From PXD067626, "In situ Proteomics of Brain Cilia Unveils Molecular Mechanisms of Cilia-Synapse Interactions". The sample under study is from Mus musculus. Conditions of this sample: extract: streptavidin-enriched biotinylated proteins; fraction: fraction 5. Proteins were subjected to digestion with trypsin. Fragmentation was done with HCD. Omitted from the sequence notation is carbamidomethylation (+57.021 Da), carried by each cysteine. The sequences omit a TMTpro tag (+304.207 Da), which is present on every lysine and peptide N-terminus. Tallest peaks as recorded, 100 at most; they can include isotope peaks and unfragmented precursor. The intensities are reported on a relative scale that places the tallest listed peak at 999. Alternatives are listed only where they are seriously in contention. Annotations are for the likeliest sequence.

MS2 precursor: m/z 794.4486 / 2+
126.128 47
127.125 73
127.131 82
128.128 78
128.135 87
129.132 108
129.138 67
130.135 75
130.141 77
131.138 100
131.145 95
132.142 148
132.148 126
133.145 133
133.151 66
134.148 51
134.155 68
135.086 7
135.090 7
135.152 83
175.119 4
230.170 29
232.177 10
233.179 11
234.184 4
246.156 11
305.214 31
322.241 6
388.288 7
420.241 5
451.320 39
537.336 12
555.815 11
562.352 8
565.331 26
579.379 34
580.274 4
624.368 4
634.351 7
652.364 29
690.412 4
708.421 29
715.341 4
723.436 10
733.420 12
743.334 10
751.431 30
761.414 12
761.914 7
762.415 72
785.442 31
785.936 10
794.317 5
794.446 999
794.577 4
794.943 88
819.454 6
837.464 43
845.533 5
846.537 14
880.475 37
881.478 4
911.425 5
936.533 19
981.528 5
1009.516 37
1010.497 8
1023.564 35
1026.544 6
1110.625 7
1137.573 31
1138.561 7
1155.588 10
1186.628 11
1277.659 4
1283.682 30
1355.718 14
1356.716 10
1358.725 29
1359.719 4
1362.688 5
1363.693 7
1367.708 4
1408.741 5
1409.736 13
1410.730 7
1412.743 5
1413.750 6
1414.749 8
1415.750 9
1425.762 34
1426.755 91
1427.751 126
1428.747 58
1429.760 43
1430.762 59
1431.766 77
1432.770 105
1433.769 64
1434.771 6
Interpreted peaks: {"451.32": "y1", "579.38": "y2", "708.42": "y3", "837.46": "y4", "936.53": "y5", "1023.56": "y6", "1186.63": "y7", "565.33": "b2", "652.36": "b3", "751.43": "b4", "880.48": "b5", "1009.52": "b6", "1137.57": "b7", "562.35": "y2-NH3", "690.41": "y3-H2O", "819.45": "y4-H2O", "634.35": "b3-H2O", "733.42": "b4-H2O", "537.34": "a2", "624.37": "a3", "723.44": "a4", "981.53": "a6", "785.44": "precursor-H2O++", "794.45": "precursor++", "305.21": "intact tag", "126.13": "reporter", "127.13": "reporter", "127.13": "reporter", "128.13": "reporter", "128.14": "reporter", "129.13": "reporter", "129.14": "reporter", "130.14": "reporter", "130.14": "reporter", "131.14": "reporter", "131.15": "reporter", "132.14": "reporter", "132.15": "reporter", "133.15": "reporter", "133.15": "reporter", "134.15": "reporter", "134.16": "reporter", "135.15": "reporter", "794.94": "precursor++ 13C", "881.48": "b5 13C"}
Leading candidate: PYSVEEQK 0.99
Mods: only the fixed ones | Molecular formula: C59[13C]14H116N12[15N]4O22 | Calculated mass: 1586.8801 Da | Precursor mass error: +1.6 ppm | Share of listed intensity explained: 74% | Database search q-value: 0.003 | Taxon: Mus musculus | Residues whose order the peaks leave open: none